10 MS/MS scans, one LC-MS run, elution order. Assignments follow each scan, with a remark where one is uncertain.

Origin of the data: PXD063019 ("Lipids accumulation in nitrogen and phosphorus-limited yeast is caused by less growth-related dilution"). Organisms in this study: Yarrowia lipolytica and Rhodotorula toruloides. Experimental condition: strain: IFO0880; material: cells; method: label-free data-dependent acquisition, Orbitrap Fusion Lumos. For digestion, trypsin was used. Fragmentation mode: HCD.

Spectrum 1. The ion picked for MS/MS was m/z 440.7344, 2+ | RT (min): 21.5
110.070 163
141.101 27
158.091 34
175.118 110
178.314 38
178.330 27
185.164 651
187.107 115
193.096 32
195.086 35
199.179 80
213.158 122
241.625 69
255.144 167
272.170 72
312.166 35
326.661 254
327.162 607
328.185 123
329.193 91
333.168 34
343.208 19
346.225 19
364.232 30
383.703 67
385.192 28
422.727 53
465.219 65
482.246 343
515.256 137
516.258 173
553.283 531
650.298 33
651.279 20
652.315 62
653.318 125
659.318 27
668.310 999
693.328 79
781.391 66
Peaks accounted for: none
Call: not identified
Observed mass: 879.454 Da

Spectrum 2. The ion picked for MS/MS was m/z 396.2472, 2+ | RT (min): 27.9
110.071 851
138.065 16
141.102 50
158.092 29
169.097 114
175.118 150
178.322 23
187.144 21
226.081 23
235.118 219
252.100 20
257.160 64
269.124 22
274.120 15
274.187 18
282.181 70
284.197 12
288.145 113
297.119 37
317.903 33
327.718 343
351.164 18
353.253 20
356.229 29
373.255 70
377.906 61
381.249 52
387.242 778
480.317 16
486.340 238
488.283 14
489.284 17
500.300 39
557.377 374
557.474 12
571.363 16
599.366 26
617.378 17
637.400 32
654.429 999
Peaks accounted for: none
Call: no confident match
Observed mass: 790.480 Da

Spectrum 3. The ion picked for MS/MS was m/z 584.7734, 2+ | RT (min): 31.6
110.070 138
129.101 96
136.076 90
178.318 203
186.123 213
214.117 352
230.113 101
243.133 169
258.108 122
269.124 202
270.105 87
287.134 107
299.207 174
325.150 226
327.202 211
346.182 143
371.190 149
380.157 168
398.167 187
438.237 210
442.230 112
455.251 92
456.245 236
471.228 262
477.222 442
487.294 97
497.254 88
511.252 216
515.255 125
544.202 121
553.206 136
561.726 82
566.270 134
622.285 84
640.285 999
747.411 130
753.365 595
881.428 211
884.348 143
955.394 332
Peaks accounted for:
  640.29 y5
  753.37 y6
  477.22 y4
  511.25 b5-H2O
  881.43 y7
  269.12 int(GTQ-H2O)
  398.17 b4-H2O
  346.18 y3
  287.13 int(GTQ)
  136.08 imm(Y)
  270.11 b3-H2O
Call: EGTQLYMNGR
ID confidence: near certain
Other contenders: -
Molecular formula: C48H77N15O17S; Precursor mass error: -1.7 ppm; Matched intensity: 41%; Observed mass: 1167.532 Da

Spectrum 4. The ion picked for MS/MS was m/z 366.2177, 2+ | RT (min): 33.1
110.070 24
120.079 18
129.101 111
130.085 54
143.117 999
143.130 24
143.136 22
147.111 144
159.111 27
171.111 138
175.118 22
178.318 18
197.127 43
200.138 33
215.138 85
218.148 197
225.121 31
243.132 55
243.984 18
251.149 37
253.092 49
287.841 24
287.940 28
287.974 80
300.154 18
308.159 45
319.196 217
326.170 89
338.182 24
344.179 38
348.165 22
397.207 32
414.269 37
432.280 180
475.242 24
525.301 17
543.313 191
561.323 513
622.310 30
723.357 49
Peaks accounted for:
  143.12 a2
  561.32 y5
  319.20 y3
  218.15 y2
  543.31 y5-H2O
  432.28 y4
  147.11 y1
  171.11 b2
  129.10 y1-H2O
  326.17 int(ELT-H2O)
  215.14 int(LT)
  243.13 int(LE)
  130.09 y1-NH3
  197.13 int(LT-H2O)
  344.18 int(ELT)
  414.27 y4-H2O
  200.14 y2-H2O
  225.12 int(LE-H2O)
  300.15 b3
Call: GLELTAK
ID confidence: likely
Other contenders: -
Observed mass: 730.421 Da

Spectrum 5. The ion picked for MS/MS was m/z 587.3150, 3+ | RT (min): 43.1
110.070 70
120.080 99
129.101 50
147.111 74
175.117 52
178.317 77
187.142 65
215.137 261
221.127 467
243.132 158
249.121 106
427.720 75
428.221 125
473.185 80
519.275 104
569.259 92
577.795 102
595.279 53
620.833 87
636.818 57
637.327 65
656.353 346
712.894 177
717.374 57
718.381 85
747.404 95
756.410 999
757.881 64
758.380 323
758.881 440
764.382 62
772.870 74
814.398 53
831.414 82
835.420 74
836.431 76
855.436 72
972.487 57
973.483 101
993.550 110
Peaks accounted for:
  756.41 y15²⁺
  221.13 a2
  656.35 y13²⁺
  712.89 y14²⁺
  249.12 b2
  519.28 y5
  120.08 imm(F)
  747.40 y15-H2O²⁺
  620.83 y12²⁺
  831.41 y8
  147.11 y1
  814.40 y8-NH3
  129.10 y1-H2O
Call: TFSIAGRPVPSQPSSTK
ID confidence: very likely
Other contenders: -
Molecular formula: C77H126N22O25; Precursor mass error: -1.9 ppm; Matched intensity: 48%; Observed mass: 1758.923 Da

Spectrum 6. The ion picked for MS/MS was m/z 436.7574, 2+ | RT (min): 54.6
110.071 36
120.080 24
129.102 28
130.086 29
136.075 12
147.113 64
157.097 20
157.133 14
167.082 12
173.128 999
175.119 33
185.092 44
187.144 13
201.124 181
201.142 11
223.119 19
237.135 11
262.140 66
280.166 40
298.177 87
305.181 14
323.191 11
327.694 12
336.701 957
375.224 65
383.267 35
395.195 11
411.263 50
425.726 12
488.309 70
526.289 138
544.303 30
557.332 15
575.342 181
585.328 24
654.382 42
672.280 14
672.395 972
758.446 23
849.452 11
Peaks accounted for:
  173.13 a2
  672.40 y6
  336.70 y6²⁺
  201.12 b2
  575.34 y5
  526.29 int(PSLLD)
  298.18 b3
  488.31 y4
  262.14 y2
  375.22 y3
  147.11 y1
  411.26 int(LPSL)
  185.09 int(PS)
  654.38 y6-H2O
  280.17 b3-H2O
  130.09 y1-NH3
  129.10 y1-H2O
  157.10 int(PS-CO)
  557.33 y5-H2O
  327.69 y6-H2O²⁺
  167.08 int(PS-H2O)
Call: SLPSLLDK
ID confidence: near certain
Other contenders: -
Molecular formula: C39H69N9O13; Precursor mass error: -1.4 ppm; Matched intensity: 92%; Observed mass: 871.500 Da

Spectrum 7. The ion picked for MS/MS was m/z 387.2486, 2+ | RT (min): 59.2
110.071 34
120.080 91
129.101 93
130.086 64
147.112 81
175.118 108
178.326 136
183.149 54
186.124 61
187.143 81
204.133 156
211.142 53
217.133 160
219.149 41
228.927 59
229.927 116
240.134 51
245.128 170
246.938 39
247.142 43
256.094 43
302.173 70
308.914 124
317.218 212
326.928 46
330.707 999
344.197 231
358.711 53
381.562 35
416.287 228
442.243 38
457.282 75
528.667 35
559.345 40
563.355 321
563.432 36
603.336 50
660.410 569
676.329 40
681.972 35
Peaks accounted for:
  330.71 y6²⁺
  660.41 y6
  563.36 y5
  344.20 int(PFV)
  416.29 y4
  317.22 y3
  245.13 int(PF)
  217.13 int(PF-CO)
  204.13 y2
  129.10 y1-H2O
  120.08 imm(F)
  147.11 y1
  457.28 b4
  130.09 y1-NH3
  186.12 y2-H2O
  183.15 a2
  211.14 b2
Call: IPFVLGK
ID confidence: very likely
Other contenders: -
Molecular formula: C39H64N8O8; Precursor mass error: -2.7 ppm; Matched intensity: 73%; Observed mass: 772.483 Da

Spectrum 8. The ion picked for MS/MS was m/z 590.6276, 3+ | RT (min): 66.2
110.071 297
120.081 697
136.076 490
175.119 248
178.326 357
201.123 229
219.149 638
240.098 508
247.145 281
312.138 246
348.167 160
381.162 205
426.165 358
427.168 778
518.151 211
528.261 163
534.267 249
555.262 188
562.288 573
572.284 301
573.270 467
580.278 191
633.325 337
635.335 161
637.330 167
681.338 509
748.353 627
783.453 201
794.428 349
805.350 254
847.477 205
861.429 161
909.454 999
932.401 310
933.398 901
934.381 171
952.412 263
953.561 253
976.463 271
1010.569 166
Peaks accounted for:
  909.45 b7
  120.08 imm(F)
  748.35 y8
  562.29 y6
  681.34 b5
  794.43 b6
  633.33 y7
  976.46 y10
  534.27 b4
  201.12 y2-NH3
  861.43 y9
Call: RFTEFLDLDAGSEAAK
ID confidence: very likely
Other contenders: -
Molecular formula: C78H120N20O27; Precursor mass error: -1.2 ppm; Matched intensity: 35%; Observed mass: 1768.861 Da

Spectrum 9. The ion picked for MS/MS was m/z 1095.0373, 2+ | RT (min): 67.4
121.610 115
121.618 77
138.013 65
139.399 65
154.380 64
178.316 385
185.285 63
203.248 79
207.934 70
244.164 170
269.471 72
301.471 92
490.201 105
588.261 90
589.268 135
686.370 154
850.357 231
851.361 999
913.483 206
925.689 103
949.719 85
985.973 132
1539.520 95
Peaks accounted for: none
Call: unknown
Observed mass: 2188.060 Da

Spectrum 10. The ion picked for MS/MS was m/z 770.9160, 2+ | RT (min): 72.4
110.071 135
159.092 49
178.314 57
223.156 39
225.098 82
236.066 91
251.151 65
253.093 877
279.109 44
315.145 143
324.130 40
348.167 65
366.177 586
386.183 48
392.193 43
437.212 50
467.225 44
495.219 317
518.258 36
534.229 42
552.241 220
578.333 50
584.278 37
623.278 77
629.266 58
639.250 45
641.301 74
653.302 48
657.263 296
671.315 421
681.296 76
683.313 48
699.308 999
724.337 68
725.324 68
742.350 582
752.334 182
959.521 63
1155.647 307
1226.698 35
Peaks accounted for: none
Call: no reliable match
Observed mass: 1539.817 Da